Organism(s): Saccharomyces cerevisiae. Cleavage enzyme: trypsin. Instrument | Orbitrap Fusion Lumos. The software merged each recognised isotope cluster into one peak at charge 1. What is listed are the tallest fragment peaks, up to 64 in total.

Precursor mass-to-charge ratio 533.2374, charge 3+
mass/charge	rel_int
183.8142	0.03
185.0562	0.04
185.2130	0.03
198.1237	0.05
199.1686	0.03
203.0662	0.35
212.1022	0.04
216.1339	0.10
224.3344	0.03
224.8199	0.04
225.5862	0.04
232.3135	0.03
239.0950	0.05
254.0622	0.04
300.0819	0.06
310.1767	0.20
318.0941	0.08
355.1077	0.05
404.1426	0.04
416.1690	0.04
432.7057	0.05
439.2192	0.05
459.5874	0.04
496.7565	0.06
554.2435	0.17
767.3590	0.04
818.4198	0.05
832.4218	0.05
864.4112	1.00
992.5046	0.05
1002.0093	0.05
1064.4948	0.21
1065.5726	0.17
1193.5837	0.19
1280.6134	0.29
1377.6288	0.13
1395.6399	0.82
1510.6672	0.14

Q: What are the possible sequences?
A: SDDSNSKPNVDEYK
Estimated confidence: 99%

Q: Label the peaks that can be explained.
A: 310.1767 -> y2 | 439.2192 -> y3 | 554.2435 -> y4 | 767.3590 -> y6 | 864.4112 -> y7 | 432.7057 -> y7(2+) | 992.5046 -> y8 | 496.7565 -> y8(2+) | 1193.5837 -> y10 | 1280.6134 -> y11 | 1395.6399 -> y12 | 1510.6672 -> y13 | 203.0662 -> b2 | 318.0941 -> b3 | 1377.6288 -> y12-H2O | 185.0562 -> b2-H2O | 300.0819 -> b3-H2O | 198.1237 -> int. SK-H2O | 212.1022 -> int. PN | 216.1339 -> int. SK | 404.1426 -> int. DSNS

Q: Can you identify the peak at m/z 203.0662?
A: Peak m/z 203.0662 -> b2: the first 2 residues (SD), charge 1+.

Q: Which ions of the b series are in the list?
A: b2 and b3.